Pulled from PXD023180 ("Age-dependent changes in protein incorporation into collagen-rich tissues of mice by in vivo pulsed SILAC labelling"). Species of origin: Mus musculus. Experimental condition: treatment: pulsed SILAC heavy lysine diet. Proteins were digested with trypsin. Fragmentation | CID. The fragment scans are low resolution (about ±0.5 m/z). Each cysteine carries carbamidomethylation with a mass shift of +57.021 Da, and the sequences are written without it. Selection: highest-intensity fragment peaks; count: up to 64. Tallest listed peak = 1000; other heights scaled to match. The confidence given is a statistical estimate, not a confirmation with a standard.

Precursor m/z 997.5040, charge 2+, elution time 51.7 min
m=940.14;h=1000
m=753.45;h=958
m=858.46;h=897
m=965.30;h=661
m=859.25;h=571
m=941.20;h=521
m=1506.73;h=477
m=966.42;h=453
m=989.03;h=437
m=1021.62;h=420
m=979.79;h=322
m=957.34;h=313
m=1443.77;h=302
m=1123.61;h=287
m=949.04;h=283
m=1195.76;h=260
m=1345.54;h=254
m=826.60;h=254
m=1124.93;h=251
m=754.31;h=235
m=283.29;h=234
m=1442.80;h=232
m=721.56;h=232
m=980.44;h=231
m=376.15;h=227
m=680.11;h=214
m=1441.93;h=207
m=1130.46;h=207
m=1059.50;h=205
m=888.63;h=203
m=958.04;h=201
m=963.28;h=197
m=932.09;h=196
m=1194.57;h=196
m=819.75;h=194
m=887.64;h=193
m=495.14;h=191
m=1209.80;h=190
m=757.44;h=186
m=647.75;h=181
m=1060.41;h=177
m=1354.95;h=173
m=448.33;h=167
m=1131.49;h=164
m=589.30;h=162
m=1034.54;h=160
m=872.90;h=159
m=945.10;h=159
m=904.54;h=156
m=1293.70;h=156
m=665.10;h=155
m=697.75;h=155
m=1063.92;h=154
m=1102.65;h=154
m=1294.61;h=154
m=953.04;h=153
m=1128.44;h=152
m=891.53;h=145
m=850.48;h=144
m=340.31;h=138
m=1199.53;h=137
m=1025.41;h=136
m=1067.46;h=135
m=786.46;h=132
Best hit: DYPLPDVAHVTM[Oxidation]LSASQK[Label:13C(6)] (confidence 99%)
Error: +0.6 ppm; Share of listed intensity explained: 25%; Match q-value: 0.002; Protein: Cytochrome c oxidase subunit 4 isoform 1, mitochondrial (Cox4i1, P19783); Species: Mus musculus
Peaks accounted for:
y17(2+) 940.14
y14(2+) 753.45
y16(2+) 858.46
y10 1123.61
b3 376.15
y11 1194.57
y8 887.64
y12 1293.70
y12 13C 1294.61
y7 786.46